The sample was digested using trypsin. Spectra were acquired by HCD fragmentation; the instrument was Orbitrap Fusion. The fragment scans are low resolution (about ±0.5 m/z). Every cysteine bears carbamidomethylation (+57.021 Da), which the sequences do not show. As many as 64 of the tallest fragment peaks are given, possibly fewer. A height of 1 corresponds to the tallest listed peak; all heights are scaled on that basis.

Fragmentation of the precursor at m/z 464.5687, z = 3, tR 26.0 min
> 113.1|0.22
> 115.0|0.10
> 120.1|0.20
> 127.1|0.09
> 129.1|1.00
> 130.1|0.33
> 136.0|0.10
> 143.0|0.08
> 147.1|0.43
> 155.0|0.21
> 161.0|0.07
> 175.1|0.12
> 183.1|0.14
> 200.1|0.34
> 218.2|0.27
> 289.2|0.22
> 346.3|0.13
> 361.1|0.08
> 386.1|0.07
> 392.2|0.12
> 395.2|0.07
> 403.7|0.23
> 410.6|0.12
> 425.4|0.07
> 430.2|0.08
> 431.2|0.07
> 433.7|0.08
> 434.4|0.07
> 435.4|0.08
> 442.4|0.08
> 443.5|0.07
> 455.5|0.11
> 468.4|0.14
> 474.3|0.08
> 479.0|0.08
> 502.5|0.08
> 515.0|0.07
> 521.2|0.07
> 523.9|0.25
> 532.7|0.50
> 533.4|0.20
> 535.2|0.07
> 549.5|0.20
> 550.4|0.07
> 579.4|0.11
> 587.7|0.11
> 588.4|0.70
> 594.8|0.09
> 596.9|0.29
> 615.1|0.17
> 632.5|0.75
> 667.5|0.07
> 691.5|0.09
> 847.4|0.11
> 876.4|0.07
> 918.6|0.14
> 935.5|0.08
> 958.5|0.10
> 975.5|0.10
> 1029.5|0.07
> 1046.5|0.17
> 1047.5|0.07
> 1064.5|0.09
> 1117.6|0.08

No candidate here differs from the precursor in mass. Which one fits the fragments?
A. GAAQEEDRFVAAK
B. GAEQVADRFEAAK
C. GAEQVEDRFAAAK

Which one? A, GAAQEEDRFVAAK. Match counts for b and y ions: 18 for A, 9 for B and 9 for C.

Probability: 99%
Ion assignments: 120.1 (imm(F)), 129.1 (b2), 147.1 (y1), 200.1 (b3), 218.2 (y2), 289.2 (y3), 346.3 (y6++), 403.7 (y7++), 468.4 (y8++), 523.9 (y9-H2O++), 532.7 (y9++), 587.7 (b11++ or y10-H2O++), 596.9 (y10++), 632.5 (y11++), 691.5 (y6), 935.5 (y8), 1046.5 (y9-H2O), 1064.5 (y9)